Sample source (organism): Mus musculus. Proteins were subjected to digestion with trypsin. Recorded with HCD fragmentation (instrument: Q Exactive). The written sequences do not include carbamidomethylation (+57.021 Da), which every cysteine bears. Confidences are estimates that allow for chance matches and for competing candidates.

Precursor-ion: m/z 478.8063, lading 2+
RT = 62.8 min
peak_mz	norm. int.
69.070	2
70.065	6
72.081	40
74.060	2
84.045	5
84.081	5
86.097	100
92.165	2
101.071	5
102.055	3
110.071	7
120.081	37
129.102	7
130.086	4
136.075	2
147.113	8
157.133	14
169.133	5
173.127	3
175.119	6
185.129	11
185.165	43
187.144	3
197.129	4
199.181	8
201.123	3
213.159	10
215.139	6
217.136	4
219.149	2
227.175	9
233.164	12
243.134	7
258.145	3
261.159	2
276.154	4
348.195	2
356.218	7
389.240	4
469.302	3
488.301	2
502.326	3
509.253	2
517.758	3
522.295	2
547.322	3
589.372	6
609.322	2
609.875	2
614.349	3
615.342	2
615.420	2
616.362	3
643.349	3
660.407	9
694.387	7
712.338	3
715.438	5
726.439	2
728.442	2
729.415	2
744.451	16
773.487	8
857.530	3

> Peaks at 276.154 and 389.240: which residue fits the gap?
The peaks are 113.086 apart, matching leucine or isoleucine (L/I) with residue mass 113.084.

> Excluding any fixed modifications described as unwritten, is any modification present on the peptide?
No modification to report.

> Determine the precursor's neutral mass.
Computed: 955.598 Da. Method: (m/z − 1.00728) × 2.

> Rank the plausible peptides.
VIEILIEK
Posterior probability: 0.98

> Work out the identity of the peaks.
y1: 147.113
y2: 276.154
y3: 389.240
y4: 502.326
y5: 615.420
y6: 744.451
y7: 857.530
b2: 213.159
y1-H2O: 129.102
y1-NH3: 130.086
y2-H2O: 258.145
y6-H2O: 726.439
a2: 185.165
int. IL-CO: 199.181
int. IE-CO: 215.139
int. IL: 227.175
int. IE: 243.134
int. IEI: 356.218
int. IEIL: 469.302
imm. V: 72.081
imm. E-H2O: 84.045
imm. K-NH3: 84.081
imm. L/I: 86.097
imm. E: 102.055